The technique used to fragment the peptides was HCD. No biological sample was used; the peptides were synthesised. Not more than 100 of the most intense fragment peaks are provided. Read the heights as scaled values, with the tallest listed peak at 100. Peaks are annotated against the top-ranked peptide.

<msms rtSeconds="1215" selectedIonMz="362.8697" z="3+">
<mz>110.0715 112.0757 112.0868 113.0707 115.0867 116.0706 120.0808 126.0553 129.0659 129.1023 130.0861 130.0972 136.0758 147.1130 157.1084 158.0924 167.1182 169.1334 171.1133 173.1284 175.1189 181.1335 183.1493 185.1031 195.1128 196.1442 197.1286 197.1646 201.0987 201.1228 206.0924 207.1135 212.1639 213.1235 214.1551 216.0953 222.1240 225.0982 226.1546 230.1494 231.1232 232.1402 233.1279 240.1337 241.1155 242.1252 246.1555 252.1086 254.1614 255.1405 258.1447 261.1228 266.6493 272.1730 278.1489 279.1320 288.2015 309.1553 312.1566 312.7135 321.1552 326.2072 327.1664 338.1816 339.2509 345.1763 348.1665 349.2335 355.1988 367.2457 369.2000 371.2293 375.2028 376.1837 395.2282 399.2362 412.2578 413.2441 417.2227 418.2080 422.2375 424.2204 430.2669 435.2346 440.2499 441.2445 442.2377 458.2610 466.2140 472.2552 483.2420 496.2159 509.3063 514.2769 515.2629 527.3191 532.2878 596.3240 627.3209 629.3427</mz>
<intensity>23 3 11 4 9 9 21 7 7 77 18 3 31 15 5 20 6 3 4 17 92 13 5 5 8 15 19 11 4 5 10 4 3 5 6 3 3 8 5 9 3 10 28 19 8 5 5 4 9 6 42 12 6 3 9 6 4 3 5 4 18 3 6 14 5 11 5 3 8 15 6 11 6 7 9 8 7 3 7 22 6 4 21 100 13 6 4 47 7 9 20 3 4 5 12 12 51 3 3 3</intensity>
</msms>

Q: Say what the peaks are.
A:
112.0868 → Imm-R-NH3
136.0758 → Imm-Y
157.1084 → y_1-H2O
158.0924 → y_1-NH3
167.1182 → internal PP-CO
173.1284 → internal SL-CO
175.1189 → y_1
195.1128 → internal PP
201.1228 → internal SL
230.1494 → a_2
233.1279 → internal PY-CO
240.1337 → b_2-H2O
241.1155 → b_2-NH3
258.1447 → b_2
261.1228 → internal PY
266.6493 → y_4^2+
321.1552 → y_2-NH3
327.1664 → b_3-H2O
338.1816 → y_2
345.1763 → b_3
395.2282 → internal SLPP
417.2227 → y_3-H2O
418.2080 → y_3-NH3
430.2669 → a_4
435.2346 → y_3
440.2499 → b_4-H2O
458.2610 → b_4
514.2769 → y_4-H2O
515.2629 → y_4-NH3
532.2878 → y_4
629.3427 → y_5

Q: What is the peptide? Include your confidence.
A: KESLPPPYR, probability 0.99

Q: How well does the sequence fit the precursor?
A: Error +0.3 ppm vs. calculated m/z 362.8696.

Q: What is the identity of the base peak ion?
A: What appears at m/z 435.2346 is y_3, namely the last 3 residues (PYR), charge 1+.

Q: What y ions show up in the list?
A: y1, y2, y3, y4 and y5.

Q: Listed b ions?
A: b2, b3 and b4.